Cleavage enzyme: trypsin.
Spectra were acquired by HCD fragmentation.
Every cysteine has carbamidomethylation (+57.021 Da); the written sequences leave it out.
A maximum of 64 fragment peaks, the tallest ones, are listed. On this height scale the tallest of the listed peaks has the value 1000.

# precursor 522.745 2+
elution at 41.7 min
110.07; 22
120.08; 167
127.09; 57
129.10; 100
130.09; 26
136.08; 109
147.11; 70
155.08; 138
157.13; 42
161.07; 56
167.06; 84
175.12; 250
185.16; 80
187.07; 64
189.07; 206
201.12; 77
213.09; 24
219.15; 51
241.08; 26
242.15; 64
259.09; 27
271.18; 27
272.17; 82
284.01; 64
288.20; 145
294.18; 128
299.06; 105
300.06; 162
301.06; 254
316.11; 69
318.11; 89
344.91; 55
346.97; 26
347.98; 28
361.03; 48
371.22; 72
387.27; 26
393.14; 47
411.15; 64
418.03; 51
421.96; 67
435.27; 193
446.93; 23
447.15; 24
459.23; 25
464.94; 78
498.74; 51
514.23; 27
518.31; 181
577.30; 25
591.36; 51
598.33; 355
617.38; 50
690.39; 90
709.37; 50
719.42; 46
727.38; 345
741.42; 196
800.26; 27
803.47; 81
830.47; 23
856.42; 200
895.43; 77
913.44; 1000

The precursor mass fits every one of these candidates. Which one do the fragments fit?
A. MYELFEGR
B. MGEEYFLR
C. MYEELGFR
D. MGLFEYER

B

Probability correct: 99%
Peak identities:
913.44 → y7
598.33 → y4
727.38 → y5
175.12 → y1
189.07 → b2
856.42 → y6
435.27 → y3
120.08 → F immonium
288.20 → y2
136.08 → Y immonium
318.11 → b3
895.43 → y7-H2O
316.11 → int. GEE
187.07 → int. GE
161.07 → a2
709.37 → y5-H2O
514.23 → prec-NH3^2+
271.18 → y2-NH3
259.09 → int. EE
241.08 → int. EE-H2O
447.15 → b4